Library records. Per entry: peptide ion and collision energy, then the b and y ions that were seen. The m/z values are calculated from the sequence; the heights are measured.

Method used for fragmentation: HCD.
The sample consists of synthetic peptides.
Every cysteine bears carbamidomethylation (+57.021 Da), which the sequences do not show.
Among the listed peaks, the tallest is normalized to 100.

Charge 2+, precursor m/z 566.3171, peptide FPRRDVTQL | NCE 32
132.102 (12) y1
245.128 (3) b2
260.160 (12) y2
279.169 (4) b4++
336.682 (100) b5++
361.208 (7) y3
386.217 (13) b6++
401.230 (4) b3
436.741 (31) b7++
444.257 (7) y7++
492.783 (23) y8++
500.770 (54) b8++
672.358 (6) b5
731.405 (9) y6
872.474 (4) b7

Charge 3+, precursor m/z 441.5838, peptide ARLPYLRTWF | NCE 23
166.086 (29) y1
219.645 (3) b4++
228.146 (2) b2
301.176 (2) b5++
341.230 (21) b3
352.166 (1) y2
357.719 (2) b6++
361.703 (1) y5++
435.769 (10) b7++
438.282 (2) b4
486.293 (13) b8++
579.333 (100) b9++
601.346 (20) b5
609.314 (21) y4
722.398 (24) y5
885.462 (4) y6

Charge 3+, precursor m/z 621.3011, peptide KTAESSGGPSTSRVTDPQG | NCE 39
204.098 (9) y2
230.150 (9) b2
301.151 (27) y3
301.187 (5) b3
359.672 (1) b8++
416.178 (2) y4
430.230 (10) b4
517.262 (5) b5
604.294 (5) b6
616.294 (2) y6
623.805 (13) b13++
661.315 (11) b7
673.339 (7) b14++
718.337 (36) b8
723.863 (9) b15++
781.376 (100) b16++
829.903 (3) b17++
859.427 (2) y8
902.421 (5) b10
960.474 (3) y9
1047.506 (3) y10

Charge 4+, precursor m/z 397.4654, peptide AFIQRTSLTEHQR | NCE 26
175.119 (14) y1
219.113 (12) b2
220.622 (14) y3++
303.178 (13) y2
335.667 (8) y5++
376.535 (5) y9+++
419.222 (31) y10+++
440.236 (34) y3
456.916 (100) y11+++
486.249 (5) y8++
505.939 (25) y12+++
564.299 (8) y9++
569.279 (17) y4
628.329 (45) y10++
670.327 (23) y5
684.871 (7) y11++
783.411 (2) y6

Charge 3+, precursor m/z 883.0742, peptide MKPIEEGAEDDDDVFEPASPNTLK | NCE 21
147.113 (2) y1
260.143 (6) b2
414.235 (48) y8++
478.756 (4) y9++
552.290 (4) y10++
572.340 (12) y5
659.372 (6) y6
723.290 (15) b13++
730.409 (6) y7
772.825 (15) b14++
827.462 (100) y8
846.359 (10) b15++
910.880 (23) b16++
956.505 (23) y9
1103.573 (25) y10
1445.574 (4) b13
1544.642 (8) b14
1691.710 (2) b15
1820.753 (4) b16

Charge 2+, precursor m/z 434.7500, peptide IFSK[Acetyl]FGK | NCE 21
204.134 (2) y2
261.160 (23) b2
348.192 (1) b3
351.203 (5) y3
378.208 (5) y6++
521.308 (4) y4
608.340 (100) y5
755.409 (48) y6

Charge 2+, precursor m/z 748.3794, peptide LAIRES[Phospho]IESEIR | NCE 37
175.119 (63) y1
185.128 (20) b2
288.203 (100) y2
454.314 (19) b4
504.278 (31) y4
583.356 (8) b5
633.320 (12) y5
746.404 (19) y6

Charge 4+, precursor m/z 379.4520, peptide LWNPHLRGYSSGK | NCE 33
147.113 (21) y1
204.134 (20) y2
291.166 (12) y3
300.171 (3) b2
335.514 (10) y9+++
367.865 (12) y10+++
377.696 (4) y7++
378.198 (9) y4
379.870 (11) b9+++
434.238 (22) y8++
456.898 (5) b12+++
502.767 (63) y9++
551.294 (100) y10++
598.283 (4) y6
608.315 (11) y11++
754.384 (4) y7
867.468 (20) y8
1004.527 (11) y9

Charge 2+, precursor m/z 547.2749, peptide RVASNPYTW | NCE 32
205.097 (30) y1
306.145 (34) y2
313.174 (7) b6++
327.214 (2) b3
414.246 (2) b4
445.230 (12) b8++
528.289 (100) b5
566.261 (3) y4
625.342 (3) b6
788.405 (39) b7
889.453 (25) b8